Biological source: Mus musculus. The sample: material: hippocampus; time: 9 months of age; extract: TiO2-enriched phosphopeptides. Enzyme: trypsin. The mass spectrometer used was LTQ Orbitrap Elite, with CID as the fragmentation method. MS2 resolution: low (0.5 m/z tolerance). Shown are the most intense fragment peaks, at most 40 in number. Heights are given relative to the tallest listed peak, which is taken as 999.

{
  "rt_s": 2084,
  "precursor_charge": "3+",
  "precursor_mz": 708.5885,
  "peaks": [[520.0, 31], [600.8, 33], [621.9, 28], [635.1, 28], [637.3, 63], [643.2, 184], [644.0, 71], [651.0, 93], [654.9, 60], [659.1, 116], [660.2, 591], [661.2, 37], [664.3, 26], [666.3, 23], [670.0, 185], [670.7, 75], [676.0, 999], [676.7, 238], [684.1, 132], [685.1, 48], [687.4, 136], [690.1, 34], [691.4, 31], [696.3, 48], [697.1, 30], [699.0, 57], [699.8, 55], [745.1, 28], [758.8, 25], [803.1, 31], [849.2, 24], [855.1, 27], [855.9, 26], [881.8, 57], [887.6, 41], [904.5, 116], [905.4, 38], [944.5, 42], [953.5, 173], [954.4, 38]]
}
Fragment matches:
- 635.1: b_6
- 676.0: prec-98^3+
- 687.4: b_14-98^2+
- 696.3: y_14-98^2+
- 904.5: y_18-98^2+
- 953.5: y_18^2+
ID: AM(ox)GDEDS(ph)DESGGGS(ph)PKPSPK - 20% or AM(ox)GDEDSDES(ph)GGGS(ph)PKPSPK - 15% or AM(ox)GDEDSDESGGGS(ph)PKPS(ph)PK - 10% or AM(ox)GDEDS(ph)DESGGGSPKPS(ph)PK - 5% or something unlisted - 50%
The site of the modification is ambiguous.
Precursor neutral mass: 2122.744 Da